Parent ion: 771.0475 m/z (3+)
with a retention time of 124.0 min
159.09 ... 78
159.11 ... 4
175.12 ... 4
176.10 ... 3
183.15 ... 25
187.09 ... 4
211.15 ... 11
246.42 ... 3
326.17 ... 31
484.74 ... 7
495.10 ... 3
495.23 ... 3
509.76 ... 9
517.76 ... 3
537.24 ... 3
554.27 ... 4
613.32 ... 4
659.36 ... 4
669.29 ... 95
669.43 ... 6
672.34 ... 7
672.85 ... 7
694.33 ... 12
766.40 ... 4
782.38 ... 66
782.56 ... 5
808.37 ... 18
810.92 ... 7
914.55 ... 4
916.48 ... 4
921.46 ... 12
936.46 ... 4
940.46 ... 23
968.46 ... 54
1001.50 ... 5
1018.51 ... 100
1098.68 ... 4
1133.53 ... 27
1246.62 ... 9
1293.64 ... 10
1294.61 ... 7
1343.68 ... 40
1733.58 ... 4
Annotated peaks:
175.12	y1
694.33	y5
808.37	y6
921.46	y7
1018.51	y8
509.76	y8 2+
1133.53	y9
1246.62	y10
1343.68	y11
672.34	y11 2+
554.27	b6
669.29	b7
782.38	b8
968.46	b9
484.74	b9 2+
1293.64	b12
537.24	b6-NH3
940.46	a9
183.15	int. PL-CO
211.15	int. PL
326.17	int. PLD
159.09	W immonium
672.85	y11 2+ 13C
Peptide: DRGGPADIWPLDPLNGEWFR (prob. 99%)
Monoisotopic mass: 2310.1182 Da
Precursor mass error: +1.1 ppm
Explained intensity: 89%
Backbone bonds with an ion: 11 of 19
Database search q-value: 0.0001
Species: Mus musculus

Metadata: Organism of origin: Mus musculus. Enzymatic digestion was performed using trypsin. Instrument: Orbitrap Exploris 480 (fragmentation by HCD).